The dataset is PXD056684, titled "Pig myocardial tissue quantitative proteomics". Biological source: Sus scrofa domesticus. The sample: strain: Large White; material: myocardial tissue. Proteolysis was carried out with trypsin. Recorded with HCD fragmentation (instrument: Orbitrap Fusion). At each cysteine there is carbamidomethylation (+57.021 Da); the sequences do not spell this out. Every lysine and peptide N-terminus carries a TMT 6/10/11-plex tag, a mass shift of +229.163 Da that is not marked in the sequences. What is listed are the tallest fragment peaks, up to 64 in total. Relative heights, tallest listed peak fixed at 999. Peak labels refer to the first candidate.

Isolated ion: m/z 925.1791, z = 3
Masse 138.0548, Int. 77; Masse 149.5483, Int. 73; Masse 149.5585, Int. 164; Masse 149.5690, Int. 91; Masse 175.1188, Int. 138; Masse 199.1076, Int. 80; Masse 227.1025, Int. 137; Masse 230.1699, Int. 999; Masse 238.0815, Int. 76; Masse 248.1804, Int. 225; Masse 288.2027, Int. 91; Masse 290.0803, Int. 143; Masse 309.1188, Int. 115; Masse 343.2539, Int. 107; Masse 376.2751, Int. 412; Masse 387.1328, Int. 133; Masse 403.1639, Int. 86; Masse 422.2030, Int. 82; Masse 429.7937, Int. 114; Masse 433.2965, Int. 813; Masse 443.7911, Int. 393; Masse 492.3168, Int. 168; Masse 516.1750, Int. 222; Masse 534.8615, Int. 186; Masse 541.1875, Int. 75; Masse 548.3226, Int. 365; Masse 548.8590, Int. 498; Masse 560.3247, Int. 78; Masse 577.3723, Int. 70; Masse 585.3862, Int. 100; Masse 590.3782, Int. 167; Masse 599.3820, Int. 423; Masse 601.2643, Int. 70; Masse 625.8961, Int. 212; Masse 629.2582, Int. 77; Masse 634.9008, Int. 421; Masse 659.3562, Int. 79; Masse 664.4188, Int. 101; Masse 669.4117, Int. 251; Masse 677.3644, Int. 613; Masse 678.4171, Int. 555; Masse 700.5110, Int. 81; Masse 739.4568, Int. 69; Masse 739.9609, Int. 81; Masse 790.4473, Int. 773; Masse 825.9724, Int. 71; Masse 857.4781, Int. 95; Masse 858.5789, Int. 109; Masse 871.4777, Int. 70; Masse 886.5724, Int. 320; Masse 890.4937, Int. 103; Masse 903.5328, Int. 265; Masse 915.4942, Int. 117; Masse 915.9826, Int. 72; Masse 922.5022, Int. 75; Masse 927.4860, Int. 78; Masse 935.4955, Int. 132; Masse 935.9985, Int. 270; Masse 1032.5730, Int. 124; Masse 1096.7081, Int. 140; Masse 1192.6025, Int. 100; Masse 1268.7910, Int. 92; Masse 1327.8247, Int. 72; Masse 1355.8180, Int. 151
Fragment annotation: [(199.1076, "int(EP-CO)"), (227.1025, "int(EP)"), (230.1699, "tag ion"), (290.0803, "int(EC)"), (343.2539, "b1"), (376.2751, "y1"), (387.1328, "int(PEC)"), (403.1639, "int(CEI)"), (433.2965, "y2"), (443.7911, "b4++"), (492.3168, "b5++"), (516.1750, "int(PECE)"), (548.3226, "y3"), (548.8590, "b6++"), (590.3782, "b7-H2O++"), (599.3820, "b7++"), (625.8961, "b8-H2O++"), (629.2582, "int(PECEI)"), (634.9008, "b8++"), (659.3562, "y4-H2O"), (669.4117, "b9-H2O++"), (677.3644, "y4"), (678.4171, "b9++"), (700.5110, "b2"), (790.4473, "y5"), (858.5789, "a4"), (871.4777, "b12++"), (886.5724, "b4"), (903.5328, "y6"), (927.4860, "b13-NH3++"), (935.9985, "b13++"), (1032.5730, "y7"), (1096.7081, "b6"), (1192.6025, "y8"), (1268.7910, "b8"), (1327.8247, "a9"), (1355.8180, "b9")]
Top hit: LKGEPLTASPECEIIEDGK (99%)
PTMs: only the fixed ones
Matched intensity: 78%
Residues whose order the peaks leave open: G3-E4, P10-E11